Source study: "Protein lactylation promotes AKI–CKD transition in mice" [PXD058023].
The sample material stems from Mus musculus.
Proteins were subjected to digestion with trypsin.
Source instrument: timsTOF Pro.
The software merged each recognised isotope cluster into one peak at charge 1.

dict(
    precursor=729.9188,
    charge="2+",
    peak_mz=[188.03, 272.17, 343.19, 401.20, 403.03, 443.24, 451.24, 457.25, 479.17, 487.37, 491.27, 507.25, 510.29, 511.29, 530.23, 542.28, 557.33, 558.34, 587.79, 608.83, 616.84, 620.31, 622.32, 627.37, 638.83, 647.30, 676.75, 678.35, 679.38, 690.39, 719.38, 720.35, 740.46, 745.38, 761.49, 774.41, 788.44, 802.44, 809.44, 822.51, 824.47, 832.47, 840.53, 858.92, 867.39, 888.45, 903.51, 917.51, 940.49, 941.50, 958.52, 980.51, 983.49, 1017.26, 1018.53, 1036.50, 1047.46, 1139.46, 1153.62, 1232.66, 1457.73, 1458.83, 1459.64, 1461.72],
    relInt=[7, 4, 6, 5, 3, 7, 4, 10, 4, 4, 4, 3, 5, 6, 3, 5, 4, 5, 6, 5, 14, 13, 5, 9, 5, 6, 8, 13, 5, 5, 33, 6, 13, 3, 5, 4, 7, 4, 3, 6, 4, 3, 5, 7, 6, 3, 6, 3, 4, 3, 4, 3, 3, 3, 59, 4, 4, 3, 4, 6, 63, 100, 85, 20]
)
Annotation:
y2 272.17
y4 457.25
y5 620.31
y6 719.38
y7 832.47
y8 903.51
y9 1018.53
y10 1232.66
y10(2+) 616.84
b5 627.37
b6 740.46
b7-17 822.51
precursor 1458.83
Ranking:
1) LLK[+86.0368]DAIVYGQPR: strong
PTMs: hydroxyisobutyrylation on K3
Theoretical neutral mass: 1457.8242 Da
Error: -0.8 ppm
Bonds covered: 8 of 11